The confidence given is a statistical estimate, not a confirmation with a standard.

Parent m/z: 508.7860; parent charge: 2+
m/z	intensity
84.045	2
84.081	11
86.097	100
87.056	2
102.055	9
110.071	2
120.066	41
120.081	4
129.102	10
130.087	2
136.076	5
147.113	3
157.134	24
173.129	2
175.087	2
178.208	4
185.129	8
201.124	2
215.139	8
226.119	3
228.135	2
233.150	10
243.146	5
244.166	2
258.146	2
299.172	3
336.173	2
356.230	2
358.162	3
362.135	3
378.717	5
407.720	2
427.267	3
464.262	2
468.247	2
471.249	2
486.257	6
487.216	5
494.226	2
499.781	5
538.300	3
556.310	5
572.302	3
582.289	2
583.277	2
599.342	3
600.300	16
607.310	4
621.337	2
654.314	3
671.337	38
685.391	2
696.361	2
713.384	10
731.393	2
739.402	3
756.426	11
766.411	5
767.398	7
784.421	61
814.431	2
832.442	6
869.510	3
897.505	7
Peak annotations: 84.081 = immonium K-NH3, 86.097 = immonium L/I, 87.056 = immonium N, 102.055 = y1-H2O, 120.066 = y1, 215.139 = y2-H2O, 228.135 = internal NL, 233.150 = y2, 299.172 = internal ANL, 336.173 = b6²⁺, 358.162 = b3, 427.267 = internal KANL, 468.247 = b4-H2O, 486.257 = b4, 499.781 = prec-H2O²⁺, 654.314 = b6-NH3, 671.337 = b6, 756.426 = a7, 766.411 = b7-H2O, 767.398 = b7-NH3, 784.421 = b7, 869.510 = a8, 897.505 = b8
Best match: (ac)-IN(deam)SKANLIT [0.75]; else (ac)-INSKAN(deam)LIT [0.20]

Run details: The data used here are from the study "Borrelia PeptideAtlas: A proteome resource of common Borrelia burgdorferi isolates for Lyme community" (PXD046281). Sample from Borreliella burgdorferi. Conditions of this sample: run type: fraction series; strain: B31-5A4; extract: total proteome, high pH reversed-phase fractionation; fraction: fraction 8.